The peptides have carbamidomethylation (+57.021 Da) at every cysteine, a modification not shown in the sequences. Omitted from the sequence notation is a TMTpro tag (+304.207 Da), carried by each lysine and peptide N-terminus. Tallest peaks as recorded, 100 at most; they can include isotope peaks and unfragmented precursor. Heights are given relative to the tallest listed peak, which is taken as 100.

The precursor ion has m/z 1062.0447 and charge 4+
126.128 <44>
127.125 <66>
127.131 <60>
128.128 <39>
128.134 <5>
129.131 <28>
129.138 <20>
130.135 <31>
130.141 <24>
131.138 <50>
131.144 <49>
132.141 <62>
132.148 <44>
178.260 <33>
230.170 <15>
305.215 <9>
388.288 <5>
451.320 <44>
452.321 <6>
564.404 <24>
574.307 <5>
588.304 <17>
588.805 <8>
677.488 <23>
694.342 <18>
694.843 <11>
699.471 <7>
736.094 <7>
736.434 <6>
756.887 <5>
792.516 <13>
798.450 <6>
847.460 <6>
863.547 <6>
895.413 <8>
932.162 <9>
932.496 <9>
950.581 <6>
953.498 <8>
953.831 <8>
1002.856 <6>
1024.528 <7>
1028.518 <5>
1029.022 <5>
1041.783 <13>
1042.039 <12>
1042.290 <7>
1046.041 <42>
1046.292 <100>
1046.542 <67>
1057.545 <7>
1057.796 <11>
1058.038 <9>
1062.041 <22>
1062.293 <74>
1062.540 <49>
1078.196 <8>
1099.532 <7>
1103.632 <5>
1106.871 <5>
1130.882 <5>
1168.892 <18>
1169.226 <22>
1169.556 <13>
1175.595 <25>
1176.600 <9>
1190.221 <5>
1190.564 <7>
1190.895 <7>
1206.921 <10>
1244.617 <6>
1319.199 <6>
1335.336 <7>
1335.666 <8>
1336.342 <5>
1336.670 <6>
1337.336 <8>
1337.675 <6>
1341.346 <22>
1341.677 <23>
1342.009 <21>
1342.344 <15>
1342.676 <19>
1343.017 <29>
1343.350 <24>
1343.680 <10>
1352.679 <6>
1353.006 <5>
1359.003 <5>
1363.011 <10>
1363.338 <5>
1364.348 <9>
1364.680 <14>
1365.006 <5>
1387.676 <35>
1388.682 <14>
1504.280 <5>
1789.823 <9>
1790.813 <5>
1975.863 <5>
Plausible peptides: no peptide assigned
Observed mass: 4244.150 Da

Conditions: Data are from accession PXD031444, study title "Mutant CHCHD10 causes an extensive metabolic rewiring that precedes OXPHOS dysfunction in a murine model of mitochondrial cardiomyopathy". The sample analysed here came from Mus musculus. Conditions of this sample: material: heart. The peptides come from proteins digested with trypsin. Spectra from Orbitrap Fusion Lumos, fragmentation method HCD.